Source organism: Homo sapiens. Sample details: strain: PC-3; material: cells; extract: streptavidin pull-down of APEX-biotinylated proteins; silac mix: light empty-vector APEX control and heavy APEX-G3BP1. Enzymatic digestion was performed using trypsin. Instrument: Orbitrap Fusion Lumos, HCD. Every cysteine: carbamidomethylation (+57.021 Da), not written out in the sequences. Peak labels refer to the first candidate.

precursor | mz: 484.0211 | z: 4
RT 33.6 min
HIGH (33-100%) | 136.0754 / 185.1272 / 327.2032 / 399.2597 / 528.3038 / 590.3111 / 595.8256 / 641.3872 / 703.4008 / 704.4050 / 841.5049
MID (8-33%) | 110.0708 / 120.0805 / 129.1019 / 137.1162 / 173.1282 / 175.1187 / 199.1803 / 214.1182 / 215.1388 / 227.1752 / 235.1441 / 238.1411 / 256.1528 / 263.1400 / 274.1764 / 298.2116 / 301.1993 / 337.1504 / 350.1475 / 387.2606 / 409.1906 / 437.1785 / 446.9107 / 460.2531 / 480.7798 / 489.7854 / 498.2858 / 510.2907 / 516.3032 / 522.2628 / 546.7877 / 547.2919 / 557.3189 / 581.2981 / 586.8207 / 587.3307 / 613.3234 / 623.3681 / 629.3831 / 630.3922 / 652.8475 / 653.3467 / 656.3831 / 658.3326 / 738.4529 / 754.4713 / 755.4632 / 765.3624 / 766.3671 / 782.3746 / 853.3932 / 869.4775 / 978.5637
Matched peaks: 185.1272 (y1 +R(+10.01)), 298.2116 (y2 +L), 399.2597 (y3 +T), 528.3038 (y4 +E), 641.3872 (y5 +I), 754.4713 (y6 +I), 841.5049 (y7 +S), 978.5637 (y8 +H), 489.7854 (y8(2+)), 595.8256 (y10(2+) +PD), 652.8475 (y11(2+) +N), 274.1764 (b2 +K(+8.01)H), 387.2606 (b3 +L), 516.3032 (b4 +E), 629.3831 (b5 +I), 546.7877 (b9(2+)), 590.3111 (b10(2+) +S), 510.2907 (y4-H2O), 480.7798 (y8-H2O(2+)), 586.8207 (y10-H2O(2+)), 581.2981 (b10-H2O(2+)), 199.1803 (int II-CO), 215.1388 (int TL), 227.1752 (int II), 350.1475 (int PDH), 437.1785 (int PDHS), 110.0708 (immonium H), 547.2919 (b9(2+) 13C), 653.3467 (y11(2+) 13C)
Call: K(+8.01)HLEINPDHSIIETLR(+10.01)
ID confidence: 99%
Molecular formula: C72[13C]12H139N19[15N]6O26
Monoisotopic mass: 1932.0548 Da
Intensity explained: 53%
Bond coverage: 13 of 15
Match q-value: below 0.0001
Species: Homo sapiens
Observed mass: 1932.055 Da
Stretches of unproven order: K1-H2, P7-D8